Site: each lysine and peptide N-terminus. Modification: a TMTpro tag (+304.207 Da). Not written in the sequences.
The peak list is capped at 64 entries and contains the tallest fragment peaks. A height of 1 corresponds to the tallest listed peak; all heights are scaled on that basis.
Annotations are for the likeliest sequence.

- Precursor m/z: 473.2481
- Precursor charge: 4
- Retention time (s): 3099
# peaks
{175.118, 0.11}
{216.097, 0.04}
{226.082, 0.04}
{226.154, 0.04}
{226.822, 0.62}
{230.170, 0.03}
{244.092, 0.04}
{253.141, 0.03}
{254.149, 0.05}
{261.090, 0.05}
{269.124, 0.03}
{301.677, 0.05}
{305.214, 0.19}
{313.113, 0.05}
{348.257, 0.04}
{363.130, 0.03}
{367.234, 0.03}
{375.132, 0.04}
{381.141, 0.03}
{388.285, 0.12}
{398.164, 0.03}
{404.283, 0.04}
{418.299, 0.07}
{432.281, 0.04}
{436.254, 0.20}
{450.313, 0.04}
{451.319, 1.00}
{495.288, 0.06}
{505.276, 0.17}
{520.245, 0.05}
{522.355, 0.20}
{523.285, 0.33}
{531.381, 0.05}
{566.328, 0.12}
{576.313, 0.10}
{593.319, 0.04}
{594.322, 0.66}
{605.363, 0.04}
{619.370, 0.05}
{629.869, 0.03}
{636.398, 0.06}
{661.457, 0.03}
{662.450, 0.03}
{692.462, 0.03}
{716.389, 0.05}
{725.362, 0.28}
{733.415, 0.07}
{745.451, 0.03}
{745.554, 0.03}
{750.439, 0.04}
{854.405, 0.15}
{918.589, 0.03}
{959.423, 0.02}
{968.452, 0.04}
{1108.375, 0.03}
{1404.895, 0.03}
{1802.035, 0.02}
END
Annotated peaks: 216.10 = internal TN | 226.08 = internal EN-H2O | 244.09 = internal EN | 261.09 = internal ME | 305.21 = intact tag | 375.13 = internal MEN | 436.25 = b1 | 451.32 = y1 | 495.29 = a2 | 505.28 = b2-H2O | 522.36 = y2 | 523.29 = b2 | 566.33 = a3 | 576.31 = b3-H2O | 594.32 = b3 | 619.37 = y3-NH3 | 636.40 = y3 | 725.36 = b4 | 733.42 = y4-NH3 | 750.44 = y4 | 854.41 = b5 | 968.45 = b6
Putative IDs:
- MSAMENATNNAK (0.99)
PTMs: only the fixed ones
Mass error: +0.0 ppm
Share of listed intensity explained: 66%
Source protein: ATP synthase gamma chain (atpG, Q6MGM6)
Position in protein: 250-261
Protein's organism: Bdellovibrio bacteriovorus
Precursor neutral mass: 1888.963 Da

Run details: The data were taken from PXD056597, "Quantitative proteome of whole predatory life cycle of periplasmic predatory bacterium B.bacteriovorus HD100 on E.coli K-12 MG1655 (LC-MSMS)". The sample under study is from Bdellovibrio bacteriovorus HD100. Sample details: strain: HD100 and K-12 MG1655; material: cell pellet; genotype: wild type; medium: Ca/HEPES buffer. The peptides result from digestion with trypsin. Which instrument? Orbitrap Fusion Lumos.